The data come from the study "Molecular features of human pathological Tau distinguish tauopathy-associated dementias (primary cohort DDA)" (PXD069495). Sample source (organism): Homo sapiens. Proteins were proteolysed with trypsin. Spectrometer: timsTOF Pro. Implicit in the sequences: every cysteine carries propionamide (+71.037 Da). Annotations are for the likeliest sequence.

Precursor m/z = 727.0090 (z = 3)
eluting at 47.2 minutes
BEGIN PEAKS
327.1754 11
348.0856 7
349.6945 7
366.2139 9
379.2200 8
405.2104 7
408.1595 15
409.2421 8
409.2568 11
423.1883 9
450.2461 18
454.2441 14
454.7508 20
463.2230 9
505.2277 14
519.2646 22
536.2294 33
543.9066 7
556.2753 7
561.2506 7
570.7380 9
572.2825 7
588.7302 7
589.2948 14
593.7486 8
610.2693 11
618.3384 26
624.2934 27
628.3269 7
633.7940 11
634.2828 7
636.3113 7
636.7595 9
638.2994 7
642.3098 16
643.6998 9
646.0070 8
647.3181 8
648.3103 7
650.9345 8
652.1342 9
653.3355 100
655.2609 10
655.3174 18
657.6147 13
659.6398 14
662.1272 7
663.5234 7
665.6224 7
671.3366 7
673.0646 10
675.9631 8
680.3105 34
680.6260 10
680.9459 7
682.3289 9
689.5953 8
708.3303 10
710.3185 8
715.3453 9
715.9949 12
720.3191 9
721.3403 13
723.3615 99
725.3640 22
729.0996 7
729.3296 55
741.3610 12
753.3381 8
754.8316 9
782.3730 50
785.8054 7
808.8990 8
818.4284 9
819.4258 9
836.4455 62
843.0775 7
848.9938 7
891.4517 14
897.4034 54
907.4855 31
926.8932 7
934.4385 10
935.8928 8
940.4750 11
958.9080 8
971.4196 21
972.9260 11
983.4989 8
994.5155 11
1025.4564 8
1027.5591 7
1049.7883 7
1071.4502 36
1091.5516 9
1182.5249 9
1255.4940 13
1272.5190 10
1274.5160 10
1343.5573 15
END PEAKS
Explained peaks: {"y3 +YVK": 409.2421, "y4 +M[Oxidation]": 556.2753, "y5 +P": 653.3355, "y5^2+": 327.1754, "y6 +E": 782.3730, "y7 +D": 897.4034, "y8 +C": 1071.4502, "y8^2+": 536.2294, "y10 +SN": 1272.5190, "y10^2+": 636.7595, "y11 +A": 1343.5573, "b4": 450.2461, "b5 +C": 624.2934, "b6 +V": 723.3615, "b7 +L": 836.4455, "b8 +A": 907.4855, "b8^2+": 454.2441, "b9 +S": 994.5155, "y5-17": 636.3113, "y10-17": 1255.4940, "y12-17^2+": 720.3191, "b7-18": 818.4284, "b7-17": 819.4258, "b13-18^2+": 754.8316, "b16-17^2+": 958.9080, "prec-17^3+": 721.3403, "int PM[Oxidation]Y": 408.1595}
Peptide: QAHLCVLASNCDEPM[Oxidation]YVK (98%)
Molecular formula: C92H147N25O30S3; Calculated monoisotopic mass: 2177.9908 Da; Precursor error: +6.6 ppm; Intensity explained: 46%; Backbone bonds with an ion: 12 of 17; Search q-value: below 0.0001; Species: Homo sapiens; Observed mass: 2178.005 Da; Order taken from the database: Q1-L4, Y16-K18